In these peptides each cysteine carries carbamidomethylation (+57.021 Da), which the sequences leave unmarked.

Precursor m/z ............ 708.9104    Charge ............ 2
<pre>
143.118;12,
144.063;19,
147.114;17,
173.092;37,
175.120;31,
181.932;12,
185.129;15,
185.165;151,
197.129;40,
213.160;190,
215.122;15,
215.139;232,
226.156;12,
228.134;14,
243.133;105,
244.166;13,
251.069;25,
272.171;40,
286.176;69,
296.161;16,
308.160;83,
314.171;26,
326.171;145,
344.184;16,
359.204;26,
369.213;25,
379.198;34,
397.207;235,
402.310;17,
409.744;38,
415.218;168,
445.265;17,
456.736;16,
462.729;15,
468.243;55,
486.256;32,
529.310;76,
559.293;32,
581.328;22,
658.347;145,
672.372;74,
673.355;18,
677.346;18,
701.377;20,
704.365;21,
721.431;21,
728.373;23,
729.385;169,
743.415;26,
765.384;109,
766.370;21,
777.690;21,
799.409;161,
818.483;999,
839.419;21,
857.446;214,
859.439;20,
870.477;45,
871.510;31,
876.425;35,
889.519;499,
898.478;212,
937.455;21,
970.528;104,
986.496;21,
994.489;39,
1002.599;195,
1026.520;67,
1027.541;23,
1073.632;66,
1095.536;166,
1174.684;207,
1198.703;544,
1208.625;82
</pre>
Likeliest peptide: EITALAPSTMK(+14.02)IK
Probability correct: 80%
Other contenders: EITALAPSTMKIK(+14.02) 10%
Same sequence; the site is what is uncertain.
Precursor neutral mass: 1415.806 Da
Peak identities (first sequence): 147.114 -> y1, 402.310 -> y3, 721.431 -> y6, 818.483 -> y7, 409.744 -> y7^2+, 889.519 -> y8, 445.265 -> y8^2+, 1002.599 -> y9, 1073.632 -> y10, 1174.684 -> y11, 243.133 -> b2, 344.184 -> b3, 415.218 -> b4, 871.510 -> y8-H2O, 326.171 -> b3-H2O, 397.207 -> b4-H2O, 581.328 -> b6-H2O, 215.139 -> a2, 173.092 -> TA internal, 185.129 -> AL internal, 286.176 -> ITA internal, 369.213 -> LAPS internal, 559.293 -> PSTMK(+14.02) internal, 672.372 -> PSTMK(+14.02)I internal

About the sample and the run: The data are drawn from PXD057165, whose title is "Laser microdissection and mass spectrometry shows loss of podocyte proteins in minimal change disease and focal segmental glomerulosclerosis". The analysed material came from Homo sapiens. The sample: material: kidney glomeruli (laser-microdissected, FFPE biopsy); clinical group: primary focal segmental glomerulosclerosis. The protease here was trypsin. MS instrument: Q Exactive.